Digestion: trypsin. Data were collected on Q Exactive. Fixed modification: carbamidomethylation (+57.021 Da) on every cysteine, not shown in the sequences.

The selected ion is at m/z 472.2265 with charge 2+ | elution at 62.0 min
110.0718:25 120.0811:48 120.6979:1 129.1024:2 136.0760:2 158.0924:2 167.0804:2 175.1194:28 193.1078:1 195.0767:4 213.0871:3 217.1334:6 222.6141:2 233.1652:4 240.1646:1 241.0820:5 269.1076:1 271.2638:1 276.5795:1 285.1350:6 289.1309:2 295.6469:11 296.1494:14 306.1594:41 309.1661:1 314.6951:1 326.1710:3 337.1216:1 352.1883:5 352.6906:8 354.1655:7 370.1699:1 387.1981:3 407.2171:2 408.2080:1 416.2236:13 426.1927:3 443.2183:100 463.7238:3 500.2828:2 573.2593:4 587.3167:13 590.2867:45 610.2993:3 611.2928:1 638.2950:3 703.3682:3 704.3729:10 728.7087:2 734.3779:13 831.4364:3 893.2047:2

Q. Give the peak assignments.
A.
mz,ion
110.0718,immonium H
120.0811,immonium F
158.0924,y1-NH3
175.1194,y1
213.0871,a2
241.0820,b2
269.1076,HM internal
285.1350,FH internal
289.1309,y2-NH3
295.6469,y4(2+)
306.1594,y2
326.1710,a3
352.1883,y5(2+)
354.1655,b3
426.1927,y3-NH3
443.2183,y3
573.2593,y4-NH3
590.2867,y4
610.2993,a5
638.2950,b5
703.3682,y5

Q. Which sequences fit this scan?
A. [Gln->pyro-Glu]-QELFHMR
Confidence: 0.99